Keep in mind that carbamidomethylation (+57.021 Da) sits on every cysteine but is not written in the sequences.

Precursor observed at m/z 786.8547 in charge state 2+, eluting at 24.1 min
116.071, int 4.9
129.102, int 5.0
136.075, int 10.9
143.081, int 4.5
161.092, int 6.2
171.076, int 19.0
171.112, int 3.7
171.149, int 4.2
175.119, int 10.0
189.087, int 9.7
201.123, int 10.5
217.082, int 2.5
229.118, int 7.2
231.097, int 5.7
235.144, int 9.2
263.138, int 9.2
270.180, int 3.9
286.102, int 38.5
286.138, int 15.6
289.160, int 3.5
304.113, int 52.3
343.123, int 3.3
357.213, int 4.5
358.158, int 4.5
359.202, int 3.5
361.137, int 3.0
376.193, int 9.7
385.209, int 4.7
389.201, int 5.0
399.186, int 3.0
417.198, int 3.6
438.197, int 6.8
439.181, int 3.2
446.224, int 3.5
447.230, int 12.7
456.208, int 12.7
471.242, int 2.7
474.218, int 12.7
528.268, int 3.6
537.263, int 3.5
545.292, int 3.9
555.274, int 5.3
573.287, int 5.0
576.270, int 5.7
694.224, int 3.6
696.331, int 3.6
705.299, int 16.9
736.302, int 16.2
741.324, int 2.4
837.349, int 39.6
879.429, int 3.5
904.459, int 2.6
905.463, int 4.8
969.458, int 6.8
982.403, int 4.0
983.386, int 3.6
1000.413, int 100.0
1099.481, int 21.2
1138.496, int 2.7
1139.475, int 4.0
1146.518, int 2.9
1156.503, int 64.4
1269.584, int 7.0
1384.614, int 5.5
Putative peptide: STDLGVYTCEASNR
ID confidence: 99%
Lower-ranked matches: none
PTMs: only the fixed ones
Chemical formula: C63H101N19O26S
Precursor error: +4.0 ppm
Share of listed intensity explained: 84%
Cleavages seen: 12 of 13
Source protein: Roundabout homolog 4 (ROBO4, Q8WZ75)
Residues: 106-119
Species: Homo sapiens
Neutral mass: 1571.695 Da
Residues the ladder does not order: S1-T2
Ions assigned: 136.08 = Imm-Y | 161.09 = a2 | 171.08 = b2-H2O | 171.11 = internal-LG | 175.12 = y1 | 189.09 = b2 | 201.12 = internal-DL-CO | 217.08 = internal-TD | 229.12 = internal-DL | 235.14 = internal-VY-CO | 263.14 = internal-VY | 270.18 = internal-LGV | 286.10 = b3-H2O | 286.14 = internal-DLG | 289.16 = y2 | 304.11 = b3 | 376.19 = y3 | 385.21 = internal-DLGV | 389.20 = a4 | 399.19 = b4-H2O | 417.20 = b4 | 446.22 = a5 | 447.23 = y4 | 456.21 = b5-H2O | 474.22 = b5 | 545.29 = a6 | 555.27 = b6-H2O | 573.29 = b6 | 576.27 = y5 | 736.30 = y6 | 837.35 = y7 | 982.40 = y8-H2O | 983.39 = y8-NH3 | 1000.41 = y8 | 1099.48 = y9 | 1138.50 = y10-H2O | 1139.48 = y10-NH3 | 1156.50 = y10 | 1269.58 = y11 | 1384.61 = y12

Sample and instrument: The material is from Homo sapiens. Fragmentation used: HCD.